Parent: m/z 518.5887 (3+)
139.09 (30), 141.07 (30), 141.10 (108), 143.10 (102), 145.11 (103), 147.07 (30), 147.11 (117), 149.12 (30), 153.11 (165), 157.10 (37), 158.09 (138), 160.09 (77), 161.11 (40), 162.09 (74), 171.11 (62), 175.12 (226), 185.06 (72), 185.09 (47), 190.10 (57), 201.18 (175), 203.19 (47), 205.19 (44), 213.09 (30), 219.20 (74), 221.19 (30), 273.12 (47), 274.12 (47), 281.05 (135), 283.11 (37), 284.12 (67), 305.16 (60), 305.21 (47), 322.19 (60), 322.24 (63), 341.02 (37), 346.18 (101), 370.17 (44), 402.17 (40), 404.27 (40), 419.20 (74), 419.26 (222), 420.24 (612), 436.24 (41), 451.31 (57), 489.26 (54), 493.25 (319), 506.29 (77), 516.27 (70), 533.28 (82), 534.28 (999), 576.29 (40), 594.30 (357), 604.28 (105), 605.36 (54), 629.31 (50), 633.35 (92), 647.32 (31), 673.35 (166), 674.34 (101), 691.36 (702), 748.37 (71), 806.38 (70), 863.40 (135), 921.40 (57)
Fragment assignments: 534.28 (b(2)), 691.36 (y(6)), 420.24 (b(1)), 594.30 (y(5)), 493.25 (y(4)), 175.12 (y(1)), 673.35 (y(6)-H2O), 158.09 (y(1)-NH3), 863.40 (b(5)), 346.18 (y(6)++), 674.34 (y(6)-NH3), 633.35 (b(3)), 506.29 (a(2)), 419.20 (y(3)-NH3), 748.37 (b(4)), 806.38 (y(7)), 516.27 (b(2)-H2O), 305.16 (y(2)-NH3), 322.19 (y(2)), 921.40 (y(8)), 605.36 (a(3)), 185.09 (internal DP-CO), 305.21 (tag ion), 370.17 (internal PTGN), 436.24 (y(3)), 576.29 (y(5)-H2O), 213.09 (internal DP)
Rank 1: (itraq8)-DNVDDPTGNFR, high
Formula: C58[13C]7H100N19[15N]O24 | Bonds covered: 10 of 10 | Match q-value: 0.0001 | From protein: Vesicular integral-membrane protein VIP36 (LMAN2, Q12907) | Taxon: Homo sapiens | Neutral mass: 1552.744 Da

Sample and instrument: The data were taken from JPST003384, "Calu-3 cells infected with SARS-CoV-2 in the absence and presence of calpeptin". The biological source of the sample is Homo sapiens. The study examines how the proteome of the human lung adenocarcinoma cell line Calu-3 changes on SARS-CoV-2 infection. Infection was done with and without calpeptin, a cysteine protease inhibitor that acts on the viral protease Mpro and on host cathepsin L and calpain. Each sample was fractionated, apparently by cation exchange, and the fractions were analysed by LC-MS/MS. Cell lysate proteins digested and fractionated (apparently cation exchange, CEX fractions); 85 min LC gradient on a TripleTOF 5600. Recorded for this sample: strain: Calu-3; material: cells. Protease used: trypsin. The peptides were measured on TripleTOF 5600.